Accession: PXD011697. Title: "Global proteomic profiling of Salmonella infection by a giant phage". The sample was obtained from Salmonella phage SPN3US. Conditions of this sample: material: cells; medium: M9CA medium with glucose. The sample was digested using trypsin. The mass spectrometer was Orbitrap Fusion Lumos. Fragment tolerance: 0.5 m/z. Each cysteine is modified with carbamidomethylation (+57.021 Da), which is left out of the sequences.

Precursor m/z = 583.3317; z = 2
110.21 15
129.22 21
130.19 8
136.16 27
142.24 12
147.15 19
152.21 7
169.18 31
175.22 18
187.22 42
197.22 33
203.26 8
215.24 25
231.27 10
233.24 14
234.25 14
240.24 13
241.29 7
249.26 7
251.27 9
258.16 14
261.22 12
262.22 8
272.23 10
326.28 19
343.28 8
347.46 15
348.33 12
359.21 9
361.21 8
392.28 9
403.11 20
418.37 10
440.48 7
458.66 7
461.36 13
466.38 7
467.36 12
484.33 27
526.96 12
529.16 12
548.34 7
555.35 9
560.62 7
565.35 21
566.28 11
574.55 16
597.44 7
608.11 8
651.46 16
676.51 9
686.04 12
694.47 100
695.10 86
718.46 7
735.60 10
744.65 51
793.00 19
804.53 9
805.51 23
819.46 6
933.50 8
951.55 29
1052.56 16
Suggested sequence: LTEQPLHLSK - confident, 99%
Mods: none | Formula: C52H88N14O16 | Explained intensity: 41% | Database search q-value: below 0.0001 | Precursor neutral mass: 1164.649 Da | Order not shown by the fragments: E3-Q4
Labelled peaks: 110.21 [imm(H)]; 129.22 [y1-H2O]; 147.15 [y1]; 187.22 [a2]; 197.22 [b2-H2O]; 215.24 [b2]; 234.25 [y2]; 326.28 [b3-H2O]; 466.38 [y4-H2O]; 484.33 [y4]; 526.96 [y9 2+]; 574.55 [parent-H2O 2+]; 597.44 [y5]; 694.47 [y6]; 804.53 [y7-H2O]; 805.51 [y7-NH3]; 819.46 [b7]; 951.55 [y8]; 1052.56 [y9]